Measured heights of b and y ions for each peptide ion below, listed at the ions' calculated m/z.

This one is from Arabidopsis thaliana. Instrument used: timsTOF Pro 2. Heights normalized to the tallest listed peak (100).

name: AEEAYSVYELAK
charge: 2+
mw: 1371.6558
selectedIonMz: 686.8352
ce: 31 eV
Mz: [331.2340,401.1667,623.3399,722.4083,809.4404,972.5037,1043.5408,1172.5834]
h: [44,28,26,100,37,27,10,34]
label: ["y3","b4","y5","y6","y7","y8","y9","y10"]

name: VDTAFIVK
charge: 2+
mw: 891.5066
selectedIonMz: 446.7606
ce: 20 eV
Mz: [246.1812,506.3337,577.3708,647.3399,678.4185,746.4083,793.4454]
h: [83,51,26,15,58,42,100]
label: ["y2","y4","y5","b6","y6","b7","y7"]

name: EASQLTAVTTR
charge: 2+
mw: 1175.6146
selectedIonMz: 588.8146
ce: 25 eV
Mz: [377.2143,476.2827,529.2617,547.3198,630.3093,648.3675,701.3464,761.4516,889.5101,976.5422]
h: [25,85,74,100,66,91,52,54,55,73]
label: ["y3","y4","b5","y5","b6","y6","b7","y7","y8","y9"]

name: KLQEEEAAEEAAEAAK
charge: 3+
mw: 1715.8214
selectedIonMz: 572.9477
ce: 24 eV
Mz: [379.1900,418.2296,445.2167,489.2668,499.2875,514.7484,545.2566,560.3038,579.2697,628.3301,689.3464,750.3466,757.3727,818.3890,828.4098,889.4261,899.4469,1028.4895,1157.5321]
h: [61,100,76,94,68,66,87,72,72,26,54,42,66,65,72,15,43,37,54]
label: ["b6(2+)","y4","y9(2+)","y5","b4","b9(2+)","y11(2+)","y6","b10(2+)","b5","y7","b14(2+)","b6","y8","b7","y9","b8","b9","b10"]

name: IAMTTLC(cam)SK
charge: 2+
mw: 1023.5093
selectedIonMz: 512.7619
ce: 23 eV
Mz: [507.2596,608.3073,709.3549,840.3954,911.4325]
h: [15,21,100,63,30]
label: ["y4","y5","y6","y7","y8"]